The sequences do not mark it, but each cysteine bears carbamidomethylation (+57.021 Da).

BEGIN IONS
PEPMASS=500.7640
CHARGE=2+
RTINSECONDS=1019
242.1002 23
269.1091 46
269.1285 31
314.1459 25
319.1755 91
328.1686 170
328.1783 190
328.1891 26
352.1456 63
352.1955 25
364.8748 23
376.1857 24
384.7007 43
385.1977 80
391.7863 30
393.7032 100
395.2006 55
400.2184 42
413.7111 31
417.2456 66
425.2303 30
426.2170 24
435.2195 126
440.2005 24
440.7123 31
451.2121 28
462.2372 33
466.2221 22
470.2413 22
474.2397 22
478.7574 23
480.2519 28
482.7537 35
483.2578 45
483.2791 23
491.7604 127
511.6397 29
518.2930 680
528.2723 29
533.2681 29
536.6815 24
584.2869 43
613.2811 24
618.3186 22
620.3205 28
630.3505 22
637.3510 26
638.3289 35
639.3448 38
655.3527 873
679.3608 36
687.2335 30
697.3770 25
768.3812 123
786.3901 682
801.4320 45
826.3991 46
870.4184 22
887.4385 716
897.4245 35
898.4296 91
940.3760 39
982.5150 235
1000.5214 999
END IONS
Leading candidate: LTMHTLER [99%]
Modifications: none
Molecular formula: C42H73N13O13S
Calculated monoisotopic mass: 999.5172 Da
Cleavages seen: 7 of 7
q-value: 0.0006
Protein: ADP-heptose--LPS heptosyltransferase (CCNA_01103, A0A0H3C7B3)
Protein positions: 126-133
Protein's organism: Caulobacter vibrioides
Precursor neutral mass: 999.513 Da
Order not shown by the fragments: none
Ions assigned: y3+ 417.2456, y4+ 518.2930, y5+ 655.3527, y5++ 328.1783, y6+ 786.3901, y6++ 393.7032, y7+ 887.4385, b5+ 584.2869, b6+ 697.3770, b7+ 826.3991, b7++ 413.7111, y3-NH3+ 400.2184, y5-H2O+ 637.3510, y5-NH3+ 638.3289, y5-H2O++ 319.1755, y6-H2O+ 768.3812, y6-H2O++ 384.7007, y7-NH3+ 870.4184, y7-H2O++ 435.2195, b3-H2O+ 328.1686, b6-H2O+ 679.3608, p-H2O++ 491.7604, p+ 1000.5214, int(MH) 269.1091, int(HTL) 352.1955

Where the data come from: The sample was prepared from Caulobacter vibrioides NA1000. The sample: strain: NA1000; medium: PYE. The digestion used trypsin. Recorded on timsTOF Pro.